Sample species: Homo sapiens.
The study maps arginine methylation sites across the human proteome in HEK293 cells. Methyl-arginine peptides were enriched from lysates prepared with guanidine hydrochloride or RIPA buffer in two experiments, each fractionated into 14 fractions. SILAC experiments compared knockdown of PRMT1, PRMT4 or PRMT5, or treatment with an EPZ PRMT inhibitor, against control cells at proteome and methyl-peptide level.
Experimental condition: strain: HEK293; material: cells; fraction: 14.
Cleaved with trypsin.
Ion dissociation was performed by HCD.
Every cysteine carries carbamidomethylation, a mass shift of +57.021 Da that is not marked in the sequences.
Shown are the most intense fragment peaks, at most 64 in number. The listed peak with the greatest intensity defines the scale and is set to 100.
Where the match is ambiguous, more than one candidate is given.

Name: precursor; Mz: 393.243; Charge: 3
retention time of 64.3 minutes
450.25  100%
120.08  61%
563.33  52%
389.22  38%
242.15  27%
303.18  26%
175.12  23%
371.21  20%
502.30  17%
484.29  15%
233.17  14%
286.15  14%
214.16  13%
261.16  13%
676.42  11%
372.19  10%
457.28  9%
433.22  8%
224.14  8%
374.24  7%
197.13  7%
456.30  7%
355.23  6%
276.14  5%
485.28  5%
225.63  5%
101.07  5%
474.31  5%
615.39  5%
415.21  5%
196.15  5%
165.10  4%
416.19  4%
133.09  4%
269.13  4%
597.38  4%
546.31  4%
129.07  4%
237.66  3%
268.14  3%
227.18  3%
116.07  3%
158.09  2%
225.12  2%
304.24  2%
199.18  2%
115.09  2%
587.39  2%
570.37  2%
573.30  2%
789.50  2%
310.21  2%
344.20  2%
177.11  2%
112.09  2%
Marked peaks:
mz,ion
175.12,y(1)
303.18,y(2)
450.25,y(3)
225.63,y(3)++
563.33,y(4)
676.42,y(5)
789.50,y(6)
242.15,b(2)
389.22,b(3)
502.30,b(4)
615.39,b(5)
158.09,y(1)-NH3
286.15,y(2)-NH3
433.22,y(3)-NH3
546.31,y(4)-NH3
224.14,b(2)-H2O
225.12,b(2)-NH3
371.21,b(3)-H2O
372.19,b(3)-NH3
484.29,b(4)-H2O
485.28,b(4)-NH3
597.38,b(5)-H2O
101.07,a(1)
214.16,a(2)
474.31,a(4)
587.39,a(5)
199.18,IL-CO internal
227.18,IL internal
233.17,IF-CO internal
261.16,IF internal
276.14,FQ internal
374.24,IFI internal
112.09,imm R-NH3
120.08,imm F
Candidate peptides: {"QIFILLFQR": 0.99}
Mods: none
Theoretical neutral mass: 1176.7019 Da
Backbone bonds with an ion: 7 of 8
Residues the ladder does not order: Q1-I2